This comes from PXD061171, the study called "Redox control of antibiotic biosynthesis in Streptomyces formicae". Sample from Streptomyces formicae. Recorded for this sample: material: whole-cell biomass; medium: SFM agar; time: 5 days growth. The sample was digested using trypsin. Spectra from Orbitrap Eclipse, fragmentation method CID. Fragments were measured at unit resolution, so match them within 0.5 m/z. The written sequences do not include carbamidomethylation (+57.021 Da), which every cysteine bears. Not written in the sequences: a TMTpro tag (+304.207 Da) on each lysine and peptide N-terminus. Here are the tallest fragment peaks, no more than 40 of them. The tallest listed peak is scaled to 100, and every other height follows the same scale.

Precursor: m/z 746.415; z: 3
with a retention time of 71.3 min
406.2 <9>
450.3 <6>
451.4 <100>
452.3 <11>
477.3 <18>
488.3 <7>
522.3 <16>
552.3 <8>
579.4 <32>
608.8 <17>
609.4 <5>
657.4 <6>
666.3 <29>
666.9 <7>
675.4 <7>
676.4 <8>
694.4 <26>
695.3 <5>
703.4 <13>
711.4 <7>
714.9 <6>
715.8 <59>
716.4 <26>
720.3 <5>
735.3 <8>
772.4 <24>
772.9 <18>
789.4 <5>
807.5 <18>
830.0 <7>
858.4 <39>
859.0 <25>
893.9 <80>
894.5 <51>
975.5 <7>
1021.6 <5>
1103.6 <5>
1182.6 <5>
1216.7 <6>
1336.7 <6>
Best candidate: TAPTGGDAQLDVLDGAK - confident
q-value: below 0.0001; Species: Streptomyces formicae; Neutral mass: 2236.223 Da; Order taken from the database: P3-T4, D7-A8
Explained peaks: 406.2 b1; 451.4 y1; 452.3 y1 iso1; 477.3 b2; 488.3 b8++; 522.3 y2; 552.3 b9++; 579.4 y3; 608.8 b10++; 666.3 b11++; 675.4 b4; 676.4 y4-H2O; 694.4 y4; 695.3 y4 iso1; 715.8 b12++; 772.4 b13++; 789.4 b6; 807.5 y5; 830.0 b14++; 858.4 b15++; 893.9 b16++; 975.5 b8; 1021.6 y7; 1103.6 b9; 1216.7 b10